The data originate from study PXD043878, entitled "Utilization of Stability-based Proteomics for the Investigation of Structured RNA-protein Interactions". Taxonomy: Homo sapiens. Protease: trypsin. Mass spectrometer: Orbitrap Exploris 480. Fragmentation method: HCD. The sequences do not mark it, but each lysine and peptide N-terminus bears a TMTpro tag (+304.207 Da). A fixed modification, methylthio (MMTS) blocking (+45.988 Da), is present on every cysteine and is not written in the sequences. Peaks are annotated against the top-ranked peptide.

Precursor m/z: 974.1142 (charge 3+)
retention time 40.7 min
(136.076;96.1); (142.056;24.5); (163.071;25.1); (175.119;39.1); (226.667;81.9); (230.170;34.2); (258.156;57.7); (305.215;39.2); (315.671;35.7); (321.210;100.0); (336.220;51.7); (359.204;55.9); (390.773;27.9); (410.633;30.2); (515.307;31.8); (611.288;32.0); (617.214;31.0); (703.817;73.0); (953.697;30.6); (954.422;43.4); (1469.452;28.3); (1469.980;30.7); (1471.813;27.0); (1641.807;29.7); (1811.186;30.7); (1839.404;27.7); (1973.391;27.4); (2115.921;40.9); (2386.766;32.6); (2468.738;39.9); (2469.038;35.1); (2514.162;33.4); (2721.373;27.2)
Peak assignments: 136.076 = Imm-Y, 175.119 = y1, 258.156 = y4^2, 305.215 = cleaved tag, 315.671 = y5^2, 359.204 = y3, 515.307 = y4, 703.817 = y12^2, 954.422 = y17^2
Potential peptides:
  STLYEDGTLDDGEYNPTDDRPSR (90%)
Modifications: only the fixed ones
Molecular formula: C116[13C]7H187N31[15N]2O49
Cleavages seen: 6 of 22
Source protein: DNA-directed RNA polymerases I, II, and III subunit RPABC3 (POLR2H, P52434)
Organism: Homo sapiens
Cleavage: one end was not made by the enzyme